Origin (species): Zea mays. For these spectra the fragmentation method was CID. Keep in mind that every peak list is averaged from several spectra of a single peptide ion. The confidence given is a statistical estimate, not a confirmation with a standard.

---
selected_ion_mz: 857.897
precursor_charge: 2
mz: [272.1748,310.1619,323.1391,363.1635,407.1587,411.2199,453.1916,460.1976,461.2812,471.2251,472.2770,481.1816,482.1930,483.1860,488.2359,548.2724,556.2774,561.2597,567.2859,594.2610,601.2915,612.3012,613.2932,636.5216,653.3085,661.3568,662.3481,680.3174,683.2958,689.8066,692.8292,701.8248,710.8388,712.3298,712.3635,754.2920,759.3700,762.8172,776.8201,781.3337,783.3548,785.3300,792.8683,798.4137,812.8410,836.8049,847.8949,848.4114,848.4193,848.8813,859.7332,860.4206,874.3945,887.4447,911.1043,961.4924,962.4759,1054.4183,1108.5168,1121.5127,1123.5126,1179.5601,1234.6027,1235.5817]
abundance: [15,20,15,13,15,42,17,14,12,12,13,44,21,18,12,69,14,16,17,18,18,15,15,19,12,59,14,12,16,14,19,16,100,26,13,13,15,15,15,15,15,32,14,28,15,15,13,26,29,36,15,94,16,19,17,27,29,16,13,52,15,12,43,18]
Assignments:
y2+	310.1619
y3+	411.2199
y4+	548.2724
y5+	661.3568
y6+	798.4137
y7+	961.4924
y8+	1121.5127
y8++	561.2597
y9+	1234.6027
y10++	710.8388
b3+	481.1816
b4+	594.2610
b5+	754.2920
b7+	1054.4183
y10-H2O++	701.8248
y11-H2O++	783.3548
a3+	453.1916
p-H2O++	848.8813
internal WLC[Carbamidomethyl]	460.1976
b3+ iso1	482.1930
Proposed peptide: MYWLC[Carbamidomethyl]YHIHTYK [0.99]
Chemical formula: C82H111N19O18S2
Bond coverage: 9 of 11